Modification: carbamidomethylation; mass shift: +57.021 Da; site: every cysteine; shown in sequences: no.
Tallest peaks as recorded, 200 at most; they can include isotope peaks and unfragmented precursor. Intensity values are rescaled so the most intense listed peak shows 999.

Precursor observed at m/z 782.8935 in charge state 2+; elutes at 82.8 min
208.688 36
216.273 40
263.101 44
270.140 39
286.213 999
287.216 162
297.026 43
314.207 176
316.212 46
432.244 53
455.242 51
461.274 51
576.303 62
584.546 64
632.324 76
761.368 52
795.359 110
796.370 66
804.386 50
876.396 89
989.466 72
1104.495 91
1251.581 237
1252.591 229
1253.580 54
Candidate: K[Lactyl]IFDIDEAEEGVK, probability 75%
Peak assignments:
int. FD: 263.101
a2: 286.213
a2 isotope: 287.216
b2: 314.207
y4: 432.244
b3: 461.274
b4: 576.303
y6: 632.324
y7: 761.368
y8: 876.396
y9: 989.466
y10: 1104.495
y11: 1251.581
y11 isotope: 1252.591

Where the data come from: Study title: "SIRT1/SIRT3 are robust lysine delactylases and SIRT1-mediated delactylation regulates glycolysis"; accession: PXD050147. The origin of the sample is Homo sapiens. Conditions of this sample: strain: HepG2; material: cells; health: hepatoblastoma; genotype: SIRT1 knockout; extract: lysine lactylation peptide enrichment (pan anti-Kla). The digest was prepared with trypsin. Note that the data were acquired on Q Exactive HF with HCD fragmentation.